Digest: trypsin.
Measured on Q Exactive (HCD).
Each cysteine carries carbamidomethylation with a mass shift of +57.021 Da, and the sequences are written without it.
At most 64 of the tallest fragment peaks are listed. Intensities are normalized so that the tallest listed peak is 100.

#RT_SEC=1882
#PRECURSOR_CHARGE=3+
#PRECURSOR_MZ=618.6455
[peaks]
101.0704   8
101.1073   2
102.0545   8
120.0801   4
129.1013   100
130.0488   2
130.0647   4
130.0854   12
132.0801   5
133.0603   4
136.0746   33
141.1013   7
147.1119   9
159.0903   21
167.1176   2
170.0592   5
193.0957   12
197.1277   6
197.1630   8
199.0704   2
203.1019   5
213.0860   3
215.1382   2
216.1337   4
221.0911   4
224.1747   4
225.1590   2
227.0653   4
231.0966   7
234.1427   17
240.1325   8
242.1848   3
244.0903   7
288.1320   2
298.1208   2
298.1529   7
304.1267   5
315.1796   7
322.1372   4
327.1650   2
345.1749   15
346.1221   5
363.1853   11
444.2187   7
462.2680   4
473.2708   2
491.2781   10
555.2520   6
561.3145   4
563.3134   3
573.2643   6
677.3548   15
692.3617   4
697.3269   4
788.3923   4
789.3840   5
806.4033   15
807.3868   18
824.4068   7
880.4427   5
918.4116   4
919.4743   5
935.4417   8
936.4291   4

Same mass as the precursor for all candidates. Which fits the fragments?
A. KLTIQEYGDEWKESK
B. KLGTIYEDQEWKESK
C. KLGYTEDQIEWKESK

KLGYTEDQIEWKESK, candidate C. In terms of matched b and y ions, the counts are 7 for A, 7 for B and 13 for C.

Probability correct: 0.99
Fragment ions: 101.0704 = immonium Q | 101.1073 = a1 | 102.0545 = immonium E | 129.1013 = y1-H2O | 130.0854 = y1-NH3 | 136.0746 = immonium Y | 141.1013 = b3-H2O^2 | 147.1119 = y1 | 159.0903 = immonium W | 193.0957 = internal-GY-CO | 203.1019 = internal-TE-CO | 213.0860 = internal-TE-H2O | 216.1337 = y2-H2O | 221.0911 = internal-GY | 224.1747 = b2-H2O | 225.1590 = b2-NH3 | 231.0966 = internal-TE | 234.1427 = y2 | 242.1848 = b2 | 244.0903 = internal-DQ | 304.1267 = internal-GYT-H2O | 315.1796 = internal-WK | 322.1372 = internal-GYT | 345.1749 = y3-H2O | 346.1221 = internal-TED | 363.1853 = y3 | 444.2187 = internal-EWK | 462.2680 = b4 | 473.2708 = y4-H2O | 491.2781 = y4 | 563.3134 = b5 | 573.2643 = y9-NH3^2 | 677.3548 = y5 | 692.3617 = b6 | 788.3923 = y6-H2O | 789.3840 = b7-H2O | 806.4033 = y6 | 807.3868 = b7 | 918.4116 = b8-NH3 | 919.4743 = y7 | 935.4417 = b8